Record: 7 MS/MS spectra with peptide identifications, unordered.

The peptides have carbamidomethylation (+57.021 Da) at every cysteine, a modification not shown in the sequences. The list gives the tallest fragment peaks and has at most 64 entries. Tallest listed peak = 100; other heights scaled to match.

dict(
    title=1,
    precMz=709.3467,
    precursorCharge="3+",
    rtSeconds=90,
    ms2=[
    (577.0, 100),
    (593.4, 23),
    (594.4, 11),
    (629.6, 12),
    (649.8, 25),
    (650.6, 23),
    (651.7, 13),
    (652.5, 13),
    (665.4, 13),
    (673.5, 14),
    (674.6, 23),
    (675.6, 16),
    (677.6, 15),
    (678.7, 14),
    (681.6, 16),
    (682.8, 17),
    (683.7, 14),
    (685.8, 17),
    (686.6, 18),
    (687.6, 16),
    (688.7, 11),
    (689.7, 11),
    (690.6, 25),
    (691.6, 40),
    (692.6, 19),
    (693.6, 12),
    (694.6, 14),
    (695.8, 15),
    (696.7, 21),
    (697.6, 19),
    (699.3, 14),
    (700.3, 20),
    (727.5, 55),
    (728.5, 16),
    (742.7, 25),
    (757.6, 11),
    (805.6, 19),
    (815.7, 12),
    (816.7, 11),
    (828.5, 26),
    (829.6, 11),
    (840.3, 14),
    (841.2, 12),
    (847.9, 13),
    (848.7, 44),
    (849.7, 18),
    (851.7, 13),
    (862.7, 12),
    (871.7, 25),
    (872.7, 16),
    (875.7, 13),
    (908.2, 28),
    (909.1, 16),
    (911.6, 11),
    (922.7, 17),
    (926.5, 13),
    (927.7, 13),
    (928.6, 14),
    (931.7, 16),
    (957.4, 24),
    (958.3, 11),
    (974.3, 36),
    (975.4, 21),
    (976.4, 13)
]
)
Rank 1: TYFDNDAFPNLTPELGALK - fairly confident, 90%
Share of listed intensity explained: 28%; Observed mass: 2125.018 Da
Ions assigned:
577.0  y11^2+
593.4  b10^2+
691.6  b12-18^2+
727.5  y7
728.5  y7 isotope
828.5  y8
829.6  y8 isotope
931.7  y17^2+
974.3  b8
975.4  b8 isotope

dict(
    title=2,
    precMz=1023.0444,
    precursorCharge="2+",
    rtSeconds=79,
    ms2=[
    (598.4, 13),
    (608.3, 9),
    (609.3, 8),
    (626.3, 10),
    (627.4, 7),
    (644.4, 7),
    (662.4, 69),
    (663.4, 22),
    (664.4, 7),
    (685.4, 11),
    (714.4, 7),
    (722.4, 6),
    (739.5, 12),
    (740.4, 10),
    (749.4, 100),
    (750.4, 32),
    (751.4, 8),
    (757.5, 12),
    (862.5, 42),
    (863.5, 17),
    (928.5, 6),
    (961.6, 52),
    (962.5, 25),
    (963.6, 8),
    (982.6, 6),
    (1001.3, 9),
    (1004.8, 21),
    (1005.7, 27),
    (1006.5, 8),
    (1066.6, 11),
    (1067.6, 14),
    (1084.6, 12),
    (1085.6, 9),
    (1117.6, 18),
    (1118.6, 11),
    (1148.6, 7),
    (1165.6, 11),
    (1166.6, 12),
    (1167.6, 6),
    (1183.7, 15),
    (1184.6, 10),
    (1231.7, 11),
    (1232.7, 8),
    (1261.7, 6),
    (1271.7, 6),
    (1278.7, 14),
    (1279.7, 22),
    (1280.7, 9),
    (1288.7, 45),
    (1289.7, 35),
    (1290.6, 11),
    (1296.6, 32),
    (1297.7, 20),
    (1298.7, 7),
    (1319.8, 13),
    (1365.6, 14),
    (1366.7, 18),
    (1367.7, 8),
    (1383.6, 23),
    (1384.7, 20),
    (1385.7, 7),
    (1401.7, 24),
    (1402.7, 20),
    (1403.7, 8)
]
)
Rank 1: ENVTSIIGNGVVLSPSALM(ox)K - fairly confident, 90%
Share of listed intensity explained: 73%; Observed mass: 2044.074 Da
Ions assigned:
626.3  b6-18
662.4  y6
663.4  y6 isotope
739.5  b7-18
749.4  y7
750.4  y7 isotope
757.5  b7
862.5  y8
863.5  y8 isotope
928.5  b9
961.6  y9
962.5  y9 isotope
1066.6  b11-18
1067.6  b11-17
1084.6  b11
1085.6  b11 isotope
1117.6  y11
1118.6  y11 isotope
1165.6  b12-18
1166.6  b12-17
1167.6  b12-17 isotope
1183.7  b12
1184.6  b12 isotope
1231.7  y12
1232.7  y12 isotope
1271.7  y13-17
1278.7  b13-18
1279.7  b13-17
1280.7  b13-17 isotope
1288.7  y13
1289.7  y13 isotope
1296.6  b13
1297.7  b13 isotope
1366.7  b14-17
1367.7  b14-17 isotope
1401.7  y14
1402.7  y14 isotope

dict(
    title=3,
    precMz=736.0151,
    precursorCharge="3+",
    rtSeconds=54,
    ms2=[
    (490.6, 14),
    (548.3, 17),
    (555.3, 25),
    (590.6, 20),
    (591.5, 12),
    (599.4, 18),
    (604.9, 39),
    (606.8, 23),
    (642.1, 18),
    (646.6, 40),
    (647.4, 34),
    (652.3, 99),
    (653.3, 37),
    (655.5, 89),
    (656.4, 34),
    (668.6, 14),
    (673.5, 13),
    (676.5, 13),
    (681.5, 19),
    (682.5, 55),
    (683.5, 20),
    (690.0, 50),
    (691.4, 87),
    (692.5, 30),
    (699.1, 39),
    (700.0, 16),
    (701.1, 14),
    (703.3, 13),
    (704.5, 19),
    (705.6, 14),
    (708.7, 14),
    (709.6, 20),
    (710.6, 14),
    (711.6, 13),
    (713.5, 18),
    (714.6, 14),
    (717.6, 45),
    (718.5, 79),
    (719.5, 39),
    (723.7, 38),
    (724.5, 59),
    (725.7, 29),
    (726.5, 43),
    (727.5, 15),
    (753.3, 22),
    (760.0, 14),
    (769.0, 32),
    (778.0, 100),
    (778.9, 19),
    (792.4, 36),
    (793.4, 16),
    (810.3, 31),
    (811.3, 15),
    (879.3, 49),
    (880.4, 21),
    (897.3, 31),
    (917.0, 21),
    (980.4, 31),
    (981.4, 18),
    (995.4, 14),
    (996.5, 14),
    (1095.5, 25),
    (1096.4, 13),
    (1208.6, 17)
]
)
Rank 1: ANAVLLHSCEITSGTPGCYR - fairly confident, 90%
Share of listed intensity explained: 31%; Observed mass: 2205.023 Da
Ions assigned:
548.3  b10^2+
555.3  y4
604.9  b11^2+
652.3  y5
653.3  y5 isotope
655.5  b12^2+
699.1  b13^2+
753.3  y6
778.0  b15^2+
810.3  y7
811.3  y7 isotope
897.3  y8
1095.5  b10
1096.4  b10 isotope
1208.6  b11

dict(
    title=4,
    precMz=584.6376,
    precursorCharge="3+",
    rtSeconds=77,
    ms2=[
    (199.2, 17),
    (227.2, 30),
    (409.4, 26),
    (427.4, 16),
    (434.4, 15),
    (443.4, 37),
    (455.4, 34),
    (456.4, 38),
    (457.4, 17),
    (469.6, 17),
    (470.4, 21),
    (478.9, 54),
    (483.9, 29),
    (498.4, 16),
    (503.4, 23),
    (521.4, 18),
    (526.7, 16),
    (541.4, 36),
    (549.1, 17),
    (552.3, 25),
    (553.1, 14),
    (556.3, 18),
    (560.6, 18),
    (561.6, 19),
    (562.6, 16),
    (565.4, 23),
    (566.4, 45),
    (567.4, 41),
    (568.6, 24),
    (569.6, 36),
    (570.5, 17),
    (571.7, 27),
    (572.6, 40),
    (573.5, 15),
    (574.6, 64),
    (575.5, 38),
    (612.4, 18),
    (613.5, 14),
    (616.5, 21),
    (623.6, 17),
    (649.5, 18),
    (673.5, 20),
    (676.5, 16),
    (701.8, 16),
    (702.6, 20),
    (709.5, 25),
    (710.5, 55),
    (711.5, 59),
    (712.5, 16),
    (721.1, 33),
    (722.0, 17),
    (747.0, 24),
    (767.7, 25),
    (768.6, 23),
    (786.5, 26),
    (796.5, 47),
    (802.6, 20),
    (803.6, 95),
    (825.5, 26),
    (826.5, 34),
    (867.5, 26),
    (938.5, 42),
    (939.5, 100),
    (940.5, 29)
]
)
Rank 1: SRQDDAIVAFQNFIK - confident, 99%
Share of listed intensity explained: 26%; Observed mass: 1750.891 Da
Ions assigned:
434.4  y7^2+ or b8-18^2+
443.4  b8^2+
478.9  b9^2+
483.9  y8^2+
503.4  y4-18
521.4  y4
552.3  b10^2+
616.5  b11^2+
649.5  y5
673.5  b12^2+ or b6
747.0  b13^2+
786.5  b7
796.5  y6
803.6  b14^2+
867.5  y7

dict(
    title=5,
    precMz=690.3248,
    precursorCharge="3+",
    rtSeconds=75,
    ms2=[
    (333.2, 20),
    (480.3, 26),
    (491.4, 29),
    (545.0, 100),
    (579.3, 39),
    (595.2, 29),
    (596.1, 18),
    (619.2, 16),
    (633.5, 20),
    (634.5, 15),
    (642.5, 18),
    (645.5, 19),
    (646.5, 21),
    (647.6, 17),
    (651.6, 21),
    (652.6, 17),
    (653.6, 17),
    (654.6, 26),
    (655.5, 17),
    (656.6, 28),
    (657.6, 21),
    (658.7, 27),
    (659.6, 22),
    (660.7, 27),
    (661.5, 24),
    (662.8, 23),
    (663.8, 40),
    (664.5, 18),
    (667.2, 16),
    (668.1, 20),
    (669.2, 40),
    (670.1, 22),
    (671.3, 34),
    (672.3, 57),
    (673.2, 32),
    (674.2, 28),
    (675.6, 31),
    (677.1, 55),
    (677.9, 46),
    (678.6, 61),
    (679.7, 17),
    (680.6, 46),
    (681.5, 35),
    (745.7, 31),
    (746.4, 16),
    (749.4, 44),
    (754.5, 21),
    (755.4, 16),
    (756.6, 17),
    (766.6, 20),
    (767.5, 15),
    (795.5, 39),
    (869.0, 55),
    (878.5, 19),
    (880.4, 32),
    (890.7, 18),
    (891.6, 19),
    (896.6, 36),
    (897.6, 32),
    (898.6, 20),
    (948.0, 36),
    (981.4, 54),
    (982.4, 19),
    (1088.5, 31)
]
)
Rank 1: CVDTSM(ox)GLTPLEGLVM(ox)GTR - confident, 99%
Share of listed intensity explained: 37%; Observed mass: 2067.953 Da
Ions assigned:
333.2  y3
480.3  y4
491.4  b9^2+
545.0  y10^2+
579.3  y5
595.2  y11^2+
660.7  b12^2+
680.6  y13^2+
745.7  b14^2+
749.4  y7
795.5  b15^2+
869.0  b16^2+
878.5  y8
880.4  b8
948.0  b18^2+
981.4  b9
982.4  b9 isotope
1088.5  y10

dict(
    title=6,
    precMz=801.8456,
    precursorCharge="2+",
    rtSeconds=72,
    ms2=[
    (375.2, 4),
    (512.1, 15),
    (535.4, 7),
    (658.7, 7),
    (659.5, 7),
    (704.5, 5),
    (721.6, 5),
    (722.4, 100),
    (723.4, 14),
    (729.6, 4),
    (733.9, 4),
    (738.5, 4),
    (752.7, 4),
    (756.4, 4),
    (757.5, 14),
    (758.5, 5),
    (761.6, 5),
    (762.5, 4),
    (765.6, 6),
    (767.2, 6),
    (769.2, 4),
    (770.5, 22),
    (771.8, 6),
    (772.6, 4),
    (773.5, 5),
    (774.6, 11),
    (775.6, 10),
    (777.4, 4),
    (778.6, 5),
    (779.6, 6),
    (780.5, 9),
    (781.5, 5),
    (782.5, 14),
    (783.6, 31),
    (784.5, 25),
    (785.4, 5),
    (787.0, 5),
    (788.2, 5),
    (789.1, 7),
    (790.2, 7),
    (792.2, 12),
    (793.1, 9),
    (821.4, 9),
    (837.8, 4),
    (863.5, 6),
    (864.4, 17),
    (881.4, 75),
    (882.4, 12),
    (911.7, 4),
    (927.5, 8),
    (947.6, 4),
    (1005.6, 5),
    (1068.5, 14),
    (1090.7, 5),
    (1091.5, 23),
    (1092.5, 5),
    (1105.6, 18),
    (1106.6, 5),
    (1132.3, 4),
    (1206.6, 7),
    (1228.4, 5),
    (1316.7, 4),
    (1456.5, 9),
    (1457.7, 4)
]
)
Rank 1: NLFCSCVPISDYQ - confident, 99%
Share of listed intensity explained: 48%; Observed mass: 1601.677 Da
Ions assigned:
375.2  b3
512.1  y4
535.4  b4
722.4  y6
723.4  y6 isotope
782.5  b6
821.4  y7
863.5  b7-18
864.4  b7-17
881.4  b7
882.4  b7 isotope
1068.5  y9
1091.5  b9
1092.5  b9 isotope
1456.5  b12
1457.7  b12 isotope

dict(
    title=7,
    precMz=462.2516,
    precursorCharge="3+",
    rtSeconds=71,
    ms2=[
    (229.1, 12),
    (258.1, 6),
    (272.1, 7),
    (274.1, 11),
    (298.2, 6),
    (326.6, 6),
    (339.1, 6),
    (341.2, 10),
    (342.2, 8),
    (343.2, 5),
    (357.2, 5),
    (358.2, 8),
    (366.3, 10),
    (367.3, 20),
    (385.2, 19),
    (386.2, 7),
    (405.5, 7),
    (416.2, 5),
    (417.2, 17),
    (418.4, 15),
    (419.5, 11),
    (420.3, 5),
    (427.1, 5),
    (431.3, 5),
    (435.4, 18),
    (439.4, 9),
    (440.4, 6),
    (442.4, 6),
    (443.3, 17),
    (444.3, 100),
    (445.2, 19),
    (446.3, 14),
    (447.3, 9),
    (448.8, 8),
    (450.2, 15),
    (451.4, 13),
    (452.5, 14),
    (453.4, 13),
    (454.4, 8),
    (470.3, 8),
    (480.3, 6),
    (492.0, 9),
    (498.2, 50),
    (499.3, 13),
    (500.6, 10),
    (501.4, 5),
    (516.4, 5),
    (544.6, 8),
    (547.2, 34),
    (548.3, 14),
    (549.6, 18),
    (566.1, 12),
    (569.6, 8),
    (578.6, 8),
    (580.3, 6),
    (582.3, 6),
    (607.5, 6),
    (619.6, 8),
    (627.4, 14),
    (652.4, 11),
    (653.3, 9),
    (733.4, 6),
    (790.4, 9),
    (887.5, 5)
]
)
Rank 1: LDGVIPGWTEGLK - confident, 99%
Share of listed intensity explained: 47%; Observed mass: 1383.733 Da
Ions assigned:
229.1  b2
258.1  a3
274.1  y5^2+
298.2  b6^2+
357.2  a4
367.3  y6^2+ or b4-18
385.2  b4
386.2  b4 isotope
435.4  y8-18^2+
444.3  y8^2+
446.3  y4
480.3  b5-18
498.2  b5
499.3  b5 isotope
547.2  y5
548.3  y5 isotope
652.4  b7
733.4  y6
790.4  y7
887.5  y8

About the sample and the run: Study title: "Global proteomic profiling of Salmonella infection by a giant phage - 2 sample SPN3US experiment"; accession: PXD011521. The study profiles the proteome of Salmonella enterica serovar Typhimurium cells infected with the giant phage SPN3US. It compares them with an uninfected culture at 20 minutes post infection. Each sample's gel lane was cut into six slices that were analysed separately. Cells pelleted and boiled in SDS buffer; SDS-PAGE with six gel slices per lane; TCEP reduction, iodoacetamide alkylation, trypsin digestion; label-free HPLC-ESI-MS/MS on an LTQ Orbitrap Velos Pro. Enzyme used for proteolysis: trypsin. Mass spectrometer: LTQ Orbitrap Velos. MS2 resolution: low (0.5 m/z tolerance).